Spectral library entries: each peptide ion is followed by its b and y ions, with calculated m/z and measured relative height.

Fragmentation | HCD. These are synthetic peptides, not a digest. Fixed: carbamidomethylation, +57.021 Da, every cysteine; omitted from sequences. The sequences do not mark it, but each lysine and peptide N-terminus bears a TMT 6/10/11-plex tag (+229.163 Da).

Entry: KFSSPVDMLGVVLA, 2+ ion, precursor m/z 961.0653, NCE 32
760.931(999) b10(2+)
810.465(430) b11(2+)
610.358(400) b7(2+)
675.878(280) b8(2+)
732.420(250) b9(2+)
859.999(140) b12(2+)
203.139(20) y2
908.561(20) b4
1219.709(20) b7
587.428(10) b1
916.541(10) b13(2+)
1104.682(10) b6
1350.749(10) b8
1463.833(10) b9
1520.855(10) b10

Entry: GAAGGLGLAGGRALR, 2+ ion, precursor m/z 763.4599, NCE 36
175.119(999) y1
1351.801(679) b14
358.229(529) b2
676.404(519) b14(2+)
826.498(430) b8
429.266(420) b3
713.414(360) b7
287.192(320) b1
656.393(310) b6
543.309(290) b5
897.536(290) b9
359.240(280) y3
584.343(230) b12(2+)
1168.691(230) y13
1097.654(210) y12
629.384(200) y6
619.862(180) b13(2+)
870.527(170) y9
486.287(160) b4
620.368(160) y14(2+)
288.203(140) y2
700.421(130) y7
1239.728(130) y14
584.849(120) y13(2+)
954.557(120) b10
1011.578(120) b11
572.363(60) y5
1040.632(60) y11
983.611(50) y10
1238.717(50) b13
549.331(40) y12(2+)

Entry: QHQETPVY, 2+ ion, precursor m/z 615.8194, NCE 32
853.437(999) b5
427.222(967) b5(2+)
378.202(744) y3
752.389(500) b4
376.698(468) b4(2+)
475.748(446) b6(2+)
495.288(330) b2
525.282(319) b7(2+)
623.346(181) b3
281.150(117) y2
479.250(117) y4
358.229(96) b1
182.081(42) y1

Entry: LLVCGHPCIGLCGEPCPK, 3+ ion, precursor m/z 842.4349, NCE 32
730.412(999) y4
909.518(619) b6
473.328(569) y2
808.893(480) y12(2+)
898.446(400) b14(2+)
583.804(380) b8(2+)
668.857(340) b10(2+)
640.346(240) b9(2+)
772.459(240) b5
916.476(240) y6
1076.507(240) y7
725.399(220) b11(2+)
455.263(210) b6(2+)
1246.612(200) y9
343.254(130) b1
833.925(130) b13(2+)
376.276(120) y1
805.414(120) b12(2+)
555.407(110) b3
456.338(90) b2
715.437(90) b4
633.359(70) y3
365.710(50) y4(2+)
1359.696(50) y10
1189.591(40) y8
1035.483(30) y16(2+)

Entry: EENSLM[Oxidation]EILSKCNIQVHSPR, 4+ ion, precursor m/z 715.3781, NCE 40
689.330(999) b4
802.414(549) b5
834.464(519) y12(2+)
602.298(420) b3
777.922(360) y11(2+)
359.213(230) b1
496.263(230) y4
723.390(220) y6
595.331(200) y5
488.255(190) b2
1078.492(190) b7
891.006(170) y13(2+)
955.528(160) y14(2+)
272.172(150) y2
175.119(140) y1
734.406(100) y10(2+)
949.450(100) b6
1110.547(100) y9
836.474(70) y7
248.635(40) y4(2+)
180.106(30) y3(2+)
1191.576(20) b8
1554.837(20) y11
555.777(10) y9(2+)

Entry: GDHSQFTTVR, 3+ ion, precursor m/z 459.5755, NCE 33
623.351(999) y5
402.219(899) b2
270.142(799) b3(2+)
476.283(689) y4
175.119(609) y1
539.278(480) b3
313.658(420) b4(2+)
751.410(410) y6
377.688(290) b5(2+)
838.442(290) y7
375.235(240) y3
626.310(210) b4
274.187(50) y2
451.222(50) b6(2+)

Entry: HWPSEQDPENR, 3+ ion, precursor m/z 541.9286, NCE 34
515.257(999) y4
553.308(589) b2
367.229(559) b1
536.239(320) y9(2+)
555.264(190) b7(2+)
630.284(160) y5
758.343(150) y6
289.162(140) y2
369.200(140) b4(2+)
433.722(130) b5(2+)
258.132(120) y4(2+)
277.158(120) b2(2+)
325.684(120) b3(2+)
974.417(100) y8
887.385(90) y7
175.119(80) y1
497.751(80) b6(2+)
866.436(60) b5
418.204(50) y3
1071.470(50) y9
737.393(40) b4
629.278(20) y10(2+)
1109.521(20) b7
315.646(10) y5(2+)
725.333(10) b10(2+)

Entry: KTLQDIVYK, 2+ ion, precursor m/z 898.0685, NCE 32
1044.645(999) b5
751.492(959) y4
539.339(949) y2
376.276(919) y1
587.428(539) b1
638.407(430) y3
1256.798(400) b7
522.826(380) b5(2+)
628.903(340) b7(2+)
1157.729(310) b6
1208.709(290) y8
579.368(240) b6(2+)
801.560(220) b3
866.518(220) y5
929.618(210) b4
1419.861(210) b8
688.476(180) b2
710.434(170) b8(2+)
994.577(150) y6
1107.661(140) y7

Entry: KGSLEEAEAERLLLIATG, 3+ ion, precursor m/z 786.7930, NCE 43
651.869(999) b8(2+)
551.829(815) b6(2+)
687.387(758) b9(2+)
487.308(735) b5(2+)
177.087(643) y2
751.909(632) b10(2+)
943.043(632) b13(2+)
999.585(609) b14(2+)
587.348(597) b7(2+)
366.244(551) b3(2+)
985.604(539) y9
829.959(287) b11(2+)
1102.651(253) b6
587.428(218) b1
1056.641(218) y10
886.501(172) b12(2+)
422.786(161) b4(2+)
1185.684(161) y11
294.218(138) b1(2+)
973.608(138) b5
856.561(126) y8

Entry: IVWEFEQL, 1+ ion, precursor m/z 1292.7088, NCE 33
442.323(999) b2
757.445(889) b4
343.254(799) b1
628.402(440) b3
1033.556(400) b6
904.513(340) b5
1161.614(170) b7
260.160(30) y2
536.271(20) y4

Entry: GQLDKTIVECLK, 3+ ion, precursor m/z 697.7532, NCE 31
724.949(999) y8(2+)
607.879(689) b7(2+)
643.361(639) b4
657.413(480) b8(2+)
877.501(410) y5
721.935(390) b9(2+)
778.433(370) y4
551.337(340) b6(2+)
649.390(270) y3
376.276(240) y1
801.950(190) b10(2+)
858.492(160) b11(2+)
500.813(140) b5(2+)
489.360(130) y2
990.586(120) y6
839.005(100) y10(2+)
782.463(90) y9(2+)
415.250(70) b2
1091.633(70) y7
528.334(60) b3
903.034(60) y11(2+)
287.192(50) b1
1101.667(30) b6
1214.751(20) b7
1313.819(20) b8
1442.862(20) b9
325.199(10) y3(2+)

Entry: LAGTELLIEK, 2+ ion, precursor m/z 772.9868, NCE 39
343.254(999) b1
376.276(969) y1
701.403(779) b5
505.318(739) y2
814.487(689) b6
927.571(639) b7
618.402(609) y3
414.291(589) b2
731.486(410) y4
844.570(300) y5
1202.719(280) y9
471.313(260) b3
1040.655(260) b8
572.361(230) b4
1131.682(210) y8
973.613(140) y6
1169.698(140) b9
487.310(60) y6(2+)
1074.661(60) y7

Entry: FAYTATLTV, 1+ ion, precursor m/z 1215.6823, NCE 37
448.276(999) b2
377.239(789) b1
611.339(659) b3
712.387(559) b4
783.424(390) b5
884.472(290) b6
219.134(30) y2
997.556(20) b7